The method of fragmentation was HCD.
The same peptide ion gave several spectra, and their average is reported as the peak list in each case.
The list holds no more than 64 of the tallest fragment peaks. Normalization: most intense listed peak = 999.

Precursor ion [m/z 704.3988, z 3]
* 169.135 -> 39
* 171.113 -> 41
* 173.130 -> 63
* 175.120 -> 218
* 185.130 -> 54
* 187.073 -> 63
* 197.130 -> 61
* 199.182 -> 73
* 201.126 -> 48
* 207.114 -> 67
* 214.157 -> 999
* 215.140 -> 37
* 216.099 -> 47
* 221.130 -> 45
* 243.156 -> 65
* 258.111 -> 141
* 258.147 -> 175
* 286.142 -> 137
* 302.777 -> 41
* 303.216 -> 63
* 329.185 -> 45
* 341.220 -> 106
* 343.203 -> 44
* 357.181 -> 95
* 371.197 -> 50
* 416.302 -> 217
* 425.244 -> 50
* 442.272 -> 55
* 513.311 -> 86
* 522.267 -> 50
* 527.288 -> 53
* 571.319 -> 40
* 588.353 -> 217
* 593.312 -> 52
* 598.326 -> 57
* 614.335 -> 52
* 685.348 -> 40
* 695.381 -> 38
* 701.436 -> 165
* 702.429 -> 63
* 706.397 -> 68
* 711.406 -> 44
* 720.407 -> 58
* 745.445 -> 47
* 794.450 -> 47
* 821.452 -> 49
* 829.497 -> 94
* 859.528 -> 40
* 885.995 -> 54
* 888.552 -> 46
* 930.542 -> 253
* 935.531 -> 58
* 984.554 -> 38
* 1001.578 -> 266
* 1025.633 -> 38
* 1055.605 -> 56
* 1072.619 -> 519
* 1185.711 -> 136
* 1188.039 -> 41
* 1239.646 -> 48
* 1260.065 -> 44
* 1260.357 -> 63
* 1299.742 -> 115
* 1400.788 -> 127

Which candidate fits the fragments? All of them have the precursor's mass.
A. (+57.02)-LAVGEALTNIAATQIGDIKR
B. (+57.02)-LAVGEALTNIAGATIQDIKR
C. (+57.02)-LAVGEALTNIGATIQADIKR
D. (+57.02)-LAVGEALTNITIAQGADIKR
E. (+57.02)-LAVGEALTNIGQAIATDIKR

A - (+57.02)-LAVGEALTNIAATQIGDIKR. b and y ions matched in the spectrum: 19 for A, 15 for B, 14 for C, 14 for D and 14 for E.

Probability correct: 98%
Interpreted peaks: 214.157 a2; 1072.619 y10; 1001.578 y9; 930.542 y8; 175.120 y1; 588.353 y5; 416.302 y3; 701.436 y6; 258.111 internal-GEA; 286.142 internal-VGE; 1185.711 y11; 1400.788 y13; 1299.742 y12; 341.220 b3; 357.181 internal-AVGE; 829.497 y7; 513.311 y4-H2O; 187.073 internal-GE; 303.216 y2; 702.429 y6 isotope; 197.130 internal-LT-H2O; 935.531 y18++; 598.326 b6; 1055.605 y10-NH3; 442.272 internal-LTNI; 885.995 y17++; 185.130 internal-AL; 527.288 b5; 371.197 internal-GEAL; 216.099 internal-TN; 794.450 b8-H2O; 329.185 internal-LTN; 343.203 internal-TQI; 711.406 b7; 171.113 b1; 571.319 y5-NH3; 984.554 y9-NH3; 215.140 internal-LT